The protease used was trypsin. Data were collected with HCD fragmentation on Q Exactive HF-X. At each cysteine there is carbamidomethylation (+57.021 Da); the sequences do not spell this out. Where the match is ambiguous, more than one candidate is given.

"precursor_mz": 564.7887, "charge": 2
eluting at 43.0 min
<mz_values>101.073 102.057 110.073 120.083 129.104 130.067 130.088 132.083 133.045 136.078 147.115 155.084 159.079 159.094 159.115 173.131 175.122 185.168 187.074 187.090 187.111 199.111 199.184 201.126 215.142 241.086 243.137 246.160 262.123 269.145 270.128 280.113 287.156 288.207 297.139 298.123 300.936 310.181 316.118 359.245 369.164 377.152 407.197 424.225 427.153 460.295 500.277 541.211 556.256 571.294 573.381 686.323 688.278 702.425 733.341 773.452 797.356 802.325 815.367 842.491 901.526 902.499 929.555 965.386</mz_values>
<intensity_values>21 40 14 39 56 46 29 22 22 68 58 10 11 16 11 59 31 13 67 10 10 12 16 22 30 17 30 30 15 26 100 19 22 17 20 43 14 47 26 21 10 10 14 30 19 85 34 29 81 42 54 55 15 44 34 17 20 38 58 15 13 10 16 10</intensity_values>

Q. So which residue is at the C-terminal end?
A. Arginine (R).

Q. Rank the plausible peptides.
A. (pyro)-QEGEEITIAR
Chance of being right: 0.99

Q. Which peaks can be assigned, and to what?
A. 460.295 is y4, 573.381 is y5, 702.425 is y6, 102.057 is imm(E), 175.122 is y1, 246.160 is y2, 359.245 is y3, 101.073 is imm(Q), 427.153 is b4, 241.086 is b2
Probable co-eluting peptide: QWEDFNYK, 2+, precursor 565.26. Ions: 147.115 is y1, 310.181 is y2, 424.225 is y3, 571.294 is y4, 686.323 is y5, 815.367 is y6